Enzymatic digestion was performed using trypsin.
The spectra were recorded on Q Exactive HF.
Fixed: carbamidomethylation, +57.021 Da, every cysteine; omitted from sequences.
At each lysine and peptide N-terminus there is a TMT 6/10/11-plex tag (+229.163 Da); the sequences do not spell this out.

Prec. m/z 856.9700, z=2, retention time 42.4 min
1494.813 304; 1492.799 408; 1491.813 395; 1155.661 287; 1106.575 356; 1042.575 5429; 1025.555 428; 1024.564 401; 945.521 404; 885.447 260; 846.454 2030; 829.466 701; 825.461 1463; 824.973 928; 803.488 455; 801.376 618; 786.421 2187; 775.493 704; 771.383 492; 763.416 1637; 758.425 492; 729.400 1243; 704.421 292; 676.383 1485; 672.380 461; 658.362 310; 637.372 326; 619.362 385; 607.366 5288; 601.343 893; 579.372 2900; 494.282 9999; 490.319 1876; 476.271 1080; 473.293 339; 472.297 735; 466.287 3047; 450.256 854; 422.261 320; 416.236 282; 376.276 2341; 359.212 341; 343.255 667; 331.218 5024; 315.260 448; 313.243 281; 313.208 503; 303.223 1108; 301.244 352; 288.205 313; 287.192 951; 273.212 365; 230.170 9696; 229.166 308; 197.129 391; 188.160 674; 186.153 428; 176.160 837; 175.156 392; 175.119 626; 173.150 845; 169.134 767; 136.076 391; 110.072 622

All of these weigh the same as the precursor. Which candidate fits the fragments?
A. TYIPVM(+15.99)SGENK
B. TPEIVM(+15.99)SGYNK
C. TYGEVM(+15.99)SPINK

A, sequence TYIPVM(+15.99)SGENK. b and y ions matched to peaks: 11 for A, 3 for B and 4 for C.

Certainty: 0.99
Ion assignments: {"b2": 494.282, "whole tag": 230.170, "y8-CH4SO": 1042.575, "b3": 607.366, "b1": 331.218, "a2": 466.287, "a3": 579.372, "y1": 376.276, "y6-CH4SO": 846.454, "y2": 490.319, "y5": 763.416, "y4": 676.383, "a1": 303.223, "b2-H2O": 476.271, "precursor-CH4SO++": 824.973, "int(PV-CO)": 169.134, "a5": 775.493, "b5": 803.488, "y7-CH4SO": 945.521, "Imm-Y": 136.076, "int(PV)": 197.129, "y3": 619.362, "y8": 1106.575, "y2-NH3": 473.293, "b4": 704.421, "y9-CH4SO": 1155.661}